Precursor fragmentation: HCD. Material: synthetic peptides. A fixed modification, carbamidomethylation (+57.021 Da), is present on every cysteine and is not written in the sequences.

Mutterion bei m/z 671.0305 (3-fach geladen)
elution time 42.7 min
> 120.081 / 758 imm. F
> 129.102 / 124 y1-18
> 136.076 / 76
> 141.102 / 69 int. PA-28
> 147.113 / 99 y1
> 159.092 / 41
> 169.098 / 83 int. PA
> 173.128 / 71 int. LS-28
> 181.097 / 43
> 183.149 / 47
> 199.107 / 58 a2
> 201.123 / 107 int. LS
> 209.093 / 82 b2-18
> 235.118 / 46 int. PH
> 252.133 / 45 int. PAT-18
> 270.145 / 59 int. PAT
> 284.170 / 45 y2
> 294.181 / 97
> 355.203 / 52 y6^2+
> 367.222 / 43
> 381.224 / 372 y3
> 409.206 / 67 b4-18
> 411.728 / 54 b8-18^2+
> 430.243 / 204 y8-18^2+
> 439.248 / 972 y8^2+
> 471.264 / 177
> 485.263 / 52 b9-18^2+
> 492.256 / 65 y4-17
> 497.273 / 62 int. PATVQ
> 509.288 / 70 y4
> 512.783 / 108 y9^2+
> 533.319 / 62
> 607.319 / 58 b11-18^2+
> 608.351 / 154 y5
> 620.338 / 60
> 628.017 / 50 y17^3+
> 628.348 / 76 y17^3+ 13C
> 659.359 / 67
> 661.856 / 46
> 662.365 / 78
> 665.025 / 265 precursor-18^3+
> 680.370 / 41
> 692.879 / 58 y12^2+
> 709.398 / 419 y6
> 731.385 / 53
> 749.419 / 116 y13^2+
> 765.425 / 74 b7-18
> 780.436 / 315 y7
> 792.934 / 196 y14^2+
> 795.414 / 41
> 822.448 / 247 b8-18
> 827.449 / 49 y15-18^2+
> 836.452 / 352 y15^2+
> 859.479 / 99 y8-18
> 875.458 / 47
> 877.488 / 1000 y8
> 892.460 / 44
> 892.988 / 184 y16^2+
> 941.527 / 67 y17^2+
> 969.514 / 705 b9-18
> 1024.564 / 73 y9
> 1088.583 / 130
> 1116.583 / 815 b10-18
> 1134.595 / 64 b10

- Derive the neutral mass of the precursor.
  A neutral mass of 2010.070 Da follows from (m/z − 1.00728) × 3.

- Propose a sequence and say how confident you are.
  EPLSSLRGFFPATVQPHK (99%)